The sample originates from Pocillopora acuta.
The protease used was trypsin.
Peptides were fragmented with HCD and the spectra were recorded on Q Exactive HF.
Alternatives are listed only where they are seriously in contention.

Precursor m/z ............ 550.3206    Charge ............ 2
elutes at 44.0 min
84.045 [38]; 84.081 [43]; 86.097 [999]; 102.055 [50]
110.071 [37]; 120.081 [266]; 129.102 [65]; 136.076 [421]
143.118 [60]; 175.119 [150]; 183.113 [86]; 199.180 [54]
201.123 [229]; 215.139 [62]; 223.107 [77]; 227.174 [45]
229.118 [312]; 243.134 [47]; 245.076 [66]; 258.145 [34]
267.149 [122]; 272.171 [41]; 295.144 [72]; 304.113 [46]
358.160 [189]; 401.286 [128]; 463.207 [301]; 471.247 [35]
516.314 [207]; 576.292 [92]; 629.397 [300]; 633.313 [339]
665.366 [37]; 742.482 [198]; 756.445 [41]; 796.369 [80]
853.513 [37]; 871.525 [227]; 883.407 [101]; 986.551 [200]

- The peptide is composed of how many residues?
  The peptide is 9 residues long.

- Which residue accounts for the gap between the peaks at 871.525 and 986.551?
  The step is 115.026; aspartate (D) has residue mass 115.027 and matches it.

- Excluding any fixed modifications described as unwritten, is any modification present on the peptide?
  No.

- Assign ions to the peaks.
  175.119 [y1 +R], 401.286 [y3 +LI], 516.314 [y4 +D], 629.397 [y5 +L], 742.482 [y6 +L], 871.525 [y7 +E], 986.551 [y8 +D], 229.118 [b2 +LD], 358.160 [b3 +E], 471.247 [b4 +L], 853.513 [y7-H2O], 201.123 [a2], 199.180 [int LL-CO], 215.139 [int EL-CO], 227.174 [int LL], 243.134 [int EL], 245.076 [int DE], 84.045 [imm E-H2O], 86.097 [imm L/I], 102.055 [imm E]

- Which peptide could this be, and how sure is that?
  LDELLDLIR
Chance of being right: 0.99

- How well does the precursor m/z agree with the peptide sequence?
  The m/z should be 550.3215 in theory, so the error is -1.7 ppm.

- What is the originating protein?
  Fibrinogen C-terminal domain-containing protein (PMEA_00019399, A0AAU9X9I2, Pocillopora meandrina), residues 51 to 59.

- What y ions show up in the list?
  y1, y3, y4, y5, y6, y7 and y8.

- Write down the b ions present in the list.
  b2, b3 and b4.